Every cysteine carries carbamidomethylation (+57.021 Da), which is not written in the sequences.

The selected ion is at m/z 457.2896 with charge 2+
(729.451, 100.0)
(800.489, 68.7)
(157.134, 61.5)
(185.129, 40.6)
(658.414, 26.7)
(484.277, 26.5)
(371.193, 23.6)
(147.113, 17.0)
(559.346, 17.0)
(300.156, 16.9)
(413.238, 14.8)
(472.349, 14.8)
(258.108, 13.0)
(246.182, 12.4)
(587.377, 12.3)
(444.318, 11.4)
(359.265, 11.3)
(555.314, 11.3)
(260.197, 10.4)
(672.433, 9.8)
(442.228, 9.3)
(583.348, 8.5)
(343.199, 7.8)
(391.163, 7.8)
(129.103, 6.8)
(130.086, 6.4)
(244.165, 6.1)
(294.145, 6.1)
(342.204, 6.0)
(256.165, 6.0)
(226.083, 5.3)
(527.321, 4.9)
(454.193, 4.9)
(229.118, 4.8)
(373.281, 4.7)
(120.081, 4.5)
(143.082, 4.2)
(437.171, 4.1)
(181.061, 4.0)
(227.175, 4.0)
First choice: LAAADLLVK
Confidence: firm
Alternatives: n/a
PTMs: none; Monoisotopic mass: 912.5644 Da; Error: +0.3 ppm; Matched intensity: 78%; Bonds covered: 8 of 8; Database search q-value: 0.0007
Peak annotations: 129.103 [y1-H2O], 130.086 [y1-NH3], 143.082 [AA internal], 147.113 [y1], 157.134 [a2], 185.129 [b2], 227.175 [LL internal], 229.118 [DL internal], 246.182 [y2], 256.165 [b3], 258.108 [AAD internal], 300.156 [ADL internal], 342.204 [DLL internal], 359.265 [y3], 371.193 [AADL internal], 413.238 [ADLL internal], 442.228 [b5], 472.349 [y4], 527.321 [a6], 555.314 [b6], 587.377 [y5], 658.414 [y6], 729.451 [y7], 800.489 [y8]

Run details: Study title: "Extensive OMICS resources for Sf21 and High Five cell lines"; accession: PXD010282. Species in the dataset: Spodoptera frugiperda and Trichoplusia ni. Proteins were digested with trypsin. Fragments with a clear isotope pattern were recalculated as singly charged ions.